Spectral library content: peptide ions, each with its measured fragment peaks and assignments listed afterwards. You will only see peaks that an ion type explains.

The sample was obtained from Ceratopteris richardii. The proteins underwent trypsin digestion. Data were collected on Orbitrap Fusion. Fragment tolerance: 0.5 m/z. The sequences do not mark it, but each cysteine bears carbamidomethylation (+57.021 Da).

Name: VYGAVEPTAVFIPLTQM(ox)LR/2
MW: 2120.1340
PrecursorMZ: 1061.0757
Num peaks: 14
816.4 30 y(14)²⁺
874.4 100 y(7)
875.6 30 y(7) M+1
888.5 49 b(9)
889.5 26 b(9) M+1
930.0 39 y(17)²⁺
987.4 40 y(8) or b(10)
1011.7 22 y(18)²⁺
1134.7 66 y(9)
1233.6 23 y(10)
1304.9 29 y(11)
1502.9 77 y(13)
1503.8 28 y(13) M+1
1632.1 22 y(14)
Confidence: 99%

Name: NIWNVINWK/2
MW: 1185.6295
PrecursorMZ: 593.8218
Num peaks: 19
200.1 14 a(2)
228.2 14 b(2)
333.2 6 y(2)
414.3 11 b(3)
447.2 20 y(3)
480.3 14 y(7)²⁺
560.3 18 y(4)
561.3 5 y(4) M+1
610.3 5 b(5)-NH3
627.2 11 b(5)
659.4 5 y(5)
723.3 6 b(6)-NH3
740.3 14 b(6)
741.5 6 b(6) M+1
773.4 22 y(6)
774.3 9 y(6) M+1
959.5 100 y(7)
960.5 51 y(7) M+1
1040.4 6 b(8)
Confidence: 99%

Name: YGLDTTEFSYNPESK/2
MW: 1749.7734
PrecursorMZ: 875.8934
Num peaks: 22
449.1 20 b(4)
460.3 50 y(4)
574.4 21 y(5)
737.5 19 y(6)
766.3 48 y(13)²⁺
824.3 61 y(7)
825.1 16 y(7) M+1
867.1 58 precursor-H2O²⁺
971.5 100 y(8)
972.4 34 y(8) M+1
1100.5 57 y(9)
1101.5 23 y(9) M+1
1201.5 56 y(10)
1202.4 39 y(10) M+1
1273.6 18 b(11)-H2O
1274.5 24 b(11)-NH3
1285.6 19 y(11)-NH3
1291.4 67 b(11)
1292.6 19 b(11) M+1
1302.5 40 y(11)
1303.5 26 y(11) M+1
1417.5 17 y(12)
Confidence: 99%

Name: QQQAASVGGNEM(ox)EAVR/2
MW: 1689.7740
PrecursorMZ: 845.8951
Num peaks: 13
439.2 2 b(4)-NH3
510.2 5 b(5)-NH3
750.4 1 y(6)
752.4 100 b(8)-H2O
753.3 25 b(8)-H2O M+1
827.5 10 b(9)
836.9 21 precursor-H2O²⁺
921.5 3 y(8)
978.5 11 y(9)
979.4 4 y(9) M+1
1077.5 4 y(10)
1164.5 6 y(11)
1235.5 2 y(12)
Confidence: 99%